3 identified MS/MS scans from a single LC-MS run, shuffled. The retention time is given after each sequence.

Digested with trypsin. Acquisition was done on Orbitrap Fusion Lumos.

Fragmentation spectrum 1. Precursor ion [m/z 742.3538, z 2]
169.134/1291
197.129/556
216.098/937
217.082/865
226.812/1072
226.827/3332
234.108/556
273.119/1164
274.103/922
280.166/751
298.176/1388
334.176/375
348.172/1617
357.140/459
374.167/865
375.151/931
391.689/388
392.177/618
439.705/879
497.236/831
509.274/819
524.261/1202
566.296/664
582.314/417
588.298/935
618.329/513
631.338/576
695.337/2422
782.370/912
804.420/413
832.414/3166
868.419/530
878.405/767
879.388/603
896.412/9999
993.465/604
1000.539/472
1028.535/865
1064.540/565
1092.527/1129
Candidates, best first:
* [+304.2071]-GM[+15.9949]GESNPVTGNT	99%
What each peak is:
| m/z | ion |
|---|---|
| 896.412 | b6 |
| 832.414 | b6-CH4SO |
| 695.337 | b4 |
| 298.176 | internal PVT |
| 169.134 | internal PV-CO |
| 273.119 | y3-H2O |
| 1092.527 | b8 |
| 216.098 | y2-H2O |
| 588.298 | y6 |
| 375.151 | y4-NH3 |
| 274.103 | y3-NH3 |
| 782.370 | b5 |
| 217.082 | y2-NH3 |
| 374.167 | y4-H2O |
| 1028.535 | b8-CH4SO |
| 509.274 | b2 |
| 878.405 | b6-H2O |
| 280.166 | internal PVT-H2O |
| 566.296 | b3 |
| 392.177 | y4 |
| 993.465 | b7 |
| 879.388 | b6-NH3 |
| 631.338 | b4-CH4SO |
| 1064.540 | a8 |
| 197.129 | internal PV |
| 234.108 | y2 |
| 868.419 | a6 |
tR = 38.1 min

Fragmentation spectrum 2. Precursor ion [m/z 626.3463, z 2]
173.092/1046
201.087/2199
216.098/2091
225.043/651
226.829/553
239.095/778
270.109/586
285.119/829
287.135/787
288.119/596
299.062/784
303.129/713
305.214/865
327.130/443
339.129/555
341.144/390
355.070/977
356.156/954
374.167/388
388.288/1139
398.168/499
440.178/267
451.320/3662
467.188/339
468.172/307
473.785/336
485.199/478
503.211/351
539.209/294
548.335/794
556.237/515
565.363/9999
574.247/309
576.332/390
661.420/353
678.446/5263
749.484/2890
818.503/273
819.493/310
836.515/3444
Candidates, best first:
* AESQSAINK[+304.2071]	99%
What each peak is:
| m/z | ion |
|---|---|
| 565.363 | y2 |
| 678.446 | y3 |
| 451.320 | y1 |
| 836.515 | y5 |
| 749.484 | y4 |
| 201.087 | b2 |
| 216.098 | internal SQ |
| 173.092 | a2 |
| 305.214 | cleaved tag |
| 285.119 | internal SQS-H2O |
| 548.335 | y2-NH3 |
| 287.135 | internal QSA |
| 303.129 | internal SQS |
| 288.119 | b3 |
| 270.109 | b3-H2O |
| 556.237 | b6-H2O |
| 398.168 | b4-H2O |
| 485.199 | b5-H2O |
| 374.167 | internal SQSA |
| 661.420 | y3-NH3 |
| 503.211 | b5 |
| 473.785 | y6-H2O²⁺ |
| 819.493 | y5-NH3 |
| 574.247 | b6 |
| 818.503 | y5-H2O |
tR = 31.2 min

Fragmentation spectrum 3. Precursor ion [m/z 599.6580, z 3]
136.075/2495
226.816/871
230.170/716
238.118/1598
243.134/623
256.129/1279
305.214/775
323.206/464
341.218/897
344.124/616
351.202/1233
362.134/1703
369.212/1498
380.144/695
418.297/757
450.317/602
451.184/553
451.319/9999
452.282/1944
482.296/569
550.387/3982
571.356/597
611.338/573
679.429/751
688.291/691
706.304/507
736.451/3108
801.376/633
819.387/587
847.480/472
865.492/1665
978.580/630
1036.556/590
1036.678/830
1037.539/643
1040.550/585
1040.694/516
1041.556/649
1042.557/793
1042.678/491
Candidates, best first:
* ESYAPGTIIEGEVK[+304.2071]	99%
What each peak is:
| m/z | ion |
|---|---|
| 451.319 | y1 |
| 550.387 | y2 |
| 736.451 | y4 |
| 136.075 | immonium Y |
| 362.134 | b3-H2O |
| 865.492 | y5 |
| 238.118 | internal PGT-H2O |
| 369.212 | internal PGTI |
| 256.129 | internal PGT |
| 305.214 | cleaved tag |
| 679.429 | y3 |
| 380.144 | b3 |
| 688.291 | b7-H2O |
| 801.376 | b8-H2O |
| 978.580 | y6 |
| 243.134 | internal IE |
| 819.387 | b8 |
| 611.338 | internal PGTIIE |
| 482.296 | internal PGTII |
| 451.184 | b4 |
| 706.304 | b7 |
| 847.480 | y5-H2O |
tR = 63.5 min